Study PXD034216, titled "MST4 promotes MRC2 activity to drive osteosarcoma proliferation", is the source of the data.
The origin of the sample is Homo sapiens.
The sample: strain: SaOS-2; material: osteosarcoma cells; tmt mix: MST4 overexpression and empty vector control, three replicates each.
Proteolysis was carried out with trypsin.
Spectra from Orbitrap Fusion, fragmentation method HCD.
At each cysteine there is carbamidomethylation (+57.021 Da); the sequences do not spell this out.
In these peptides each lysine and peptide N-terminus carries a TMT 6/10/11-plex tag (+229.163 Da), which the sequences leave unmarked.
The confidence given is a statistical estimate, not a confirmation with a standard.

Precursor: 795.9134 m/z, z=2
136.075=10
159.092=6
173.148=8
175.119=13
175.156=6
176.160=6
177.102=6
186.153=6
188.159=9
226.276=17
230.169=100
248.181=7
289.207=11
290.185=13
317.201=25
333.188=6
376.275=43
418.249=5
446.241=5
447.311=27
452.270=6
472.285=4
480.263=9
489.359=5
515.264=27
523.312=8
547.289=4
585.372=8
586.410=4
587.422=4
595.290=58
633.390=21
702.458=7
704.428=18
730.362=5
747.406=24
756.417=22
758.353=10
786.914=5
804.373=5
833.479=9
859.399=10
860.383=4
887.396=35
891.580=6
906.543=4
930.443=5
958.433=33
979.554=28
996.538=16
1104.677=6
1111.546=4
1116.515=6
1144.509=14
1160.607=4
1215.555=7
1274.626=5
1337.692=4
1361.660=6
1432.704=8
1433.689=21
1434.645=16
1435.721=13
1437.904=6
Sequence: SYDYEAWAK 0.99
PTMs: only the fixed ones | Calculated mass: 1589.8132 Da | Error: -0.6 ppm | Share of listed intensity explained: 57% | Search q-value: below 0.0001 | Organism: Homo sapiens | Neutral mass: 1589.812 Da | Order not fixed by the main ion series: none
Fragment ions:
136.075=10 <imm. Y>
159.092=6 <imm. W>
173.148=8 <n/a>
175.119=13 <n/a>
175.156=6 <n/a>
176.160=6 <n/a>
177.102=6 <n/a>
186.153=6 <n/a>
188.159=9 <n/a>
226.276=17 <n/a>
230.169=100 <cleaved tag>
248.181=7 <n/a>
289.207=11 <a1>
290.185=13 <n/a>
317.201=25 <b1>
333.188=6 <n/a>
376.275=43 <y1>
418.249=5 <n/a>
446.241=5 <n/a>
447.311=27 <y2>
452.270=6 <a2>
472.285=4 <n/a>
480.263=9 <b2>
489.359=5 <n/a>
515.264=27 <n/a>
523.312=8 <n/a>
547.289=4 <n/a>
585.372=8 <n/a>
586.410=4 <n/a>
587.422=4 <n/a>
595.290=58 <b3>
633.390=21 <y3>
702.458=7 <n/a>
704.428=18 <y4>
730.362=5 <a4>
747.406=24 <n/a>
756.417=22 <n/a>
758.353=10 <b4>
786.914=5 <precursor-H2O++>
804.373=5 <n/a>
833.479=9 <n/a>
859.399=10 <a5>
860.383=4 <n/a>
887.396=35 <b5>
891.580=6 <n/a>
906.543=4 <n/a>
930.443=5 <a6>
958.433=33 <b6>
979.554=28 <n/a>
996.538=16 <y6>
1104.677=6 <n/a>
1111.546=4 <n/a>
1116.515=6 <a7>
1144.509=14 <b7>
1160.607=4 <n/a>
1215.555=7 <b8>
1274.626=5 <y8>
1337.692=4 <n/a>
1361.660=6 <n/a>
1432.704=8 <n/a>
1433.689=21 <n/a>
1434.645=16 <n/a>
1435.721=13 <n/a>
1437.904=6 <n/a>